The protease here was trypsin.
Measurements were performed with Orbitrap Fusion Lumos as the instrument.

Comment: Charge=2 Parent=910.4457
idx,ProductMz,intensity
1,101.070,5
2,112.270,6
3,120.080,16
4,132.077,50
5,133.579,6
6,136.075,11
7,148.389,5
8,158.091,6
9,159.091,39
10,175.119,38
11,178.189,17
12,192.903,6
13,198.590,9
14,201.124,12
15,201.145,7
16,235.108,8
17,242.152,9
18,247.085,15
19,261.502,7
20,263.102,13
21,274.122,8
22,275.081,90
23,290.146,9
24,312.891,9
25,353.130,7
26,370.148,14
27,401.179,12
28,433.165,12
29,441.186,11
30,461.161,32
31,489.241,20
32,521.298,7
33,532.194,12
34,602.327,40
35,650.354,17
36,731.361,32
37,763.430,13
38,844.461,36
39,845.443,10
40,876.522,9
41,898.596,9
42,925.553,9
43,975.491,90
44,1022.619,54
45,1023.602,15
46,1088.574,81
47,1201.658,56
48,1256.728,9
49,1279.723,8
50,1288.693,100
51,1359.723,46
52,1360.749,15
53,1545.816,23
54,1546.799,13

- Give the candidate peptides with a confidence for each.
  NC(cam)WASLLMLELAQDR
Match confidence: firm

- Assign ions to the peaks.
  y11 at 1288.69, b2 at 275.08, y8 at 975.49, y9 at 1088.57, y10 at 1201.66, y12 at 1359.72, y5 at 602.33, immonium W at 159.09, y1 at 175.12, y7 at 844.46, y6 at 731.36, b3 at 461.16, y13 at 1545.82, y4 at 489.24, a2 at 247.09, y3-17 at 401.18, a3 at 433.17, b4 at 532.19, internal SL at 201.12, y2 at 290.15, y1-17 at 158.09, immonium Q at 101.07